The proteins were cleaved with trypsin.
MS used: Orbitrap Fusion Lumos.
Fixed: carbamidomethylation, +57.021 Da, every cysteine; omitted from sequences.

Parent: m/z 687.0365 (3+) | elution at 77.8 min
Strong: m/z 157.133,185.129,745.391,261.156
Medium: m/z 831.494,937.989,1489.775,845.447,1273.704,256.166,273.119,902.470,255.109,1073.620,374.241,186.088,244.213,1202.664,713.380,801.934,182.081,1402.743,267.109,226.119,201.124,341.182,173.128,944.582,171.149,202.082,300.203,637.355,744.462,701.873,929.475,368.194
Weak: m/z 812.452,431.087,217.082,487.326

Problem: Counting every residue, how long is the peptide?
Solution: Residue count: 19.

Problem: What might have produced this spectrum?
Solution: ALANSISEAEEISKEIINK (0.99)

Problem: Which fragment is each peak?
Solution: 261.16 -> y2, 374.24 -> y3, 487.33 -> y4, 744.46 -> y6, 831.49 -> y7, 944.58 -> y8, 1073.62 -> y9, 1202.66 -> y10, 1273.70 -> y11, 637.36 -> y11^2+, 1402.74 -> y12, 701.87 -> y12^2+, 1489.78 -> y13, 745.39 -> y13^2+, 801.93 -> y14^2+, 845.45 -> y15^2+, 902.47 -> y16^2+, 937.99 -> y17^2+, 185.13 -> b2, 256.17 -> b3, 929.48 -> y17-NH3^2+, 157.13 -> a2, 173.13 -> int(SI-CO), 186.09 -> int(AN), 201.12 -> int(SI), 202.08 -> int(NS), 217.08 -> int(SE), 255.11 -> int(ANS-H2O), 273.12 -> int(ANS)

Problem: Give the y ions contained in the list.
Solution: y2, y3, y4, y6, y7, y8, y9, y10, y11, y12, y13, y14, y15, y16 and y17.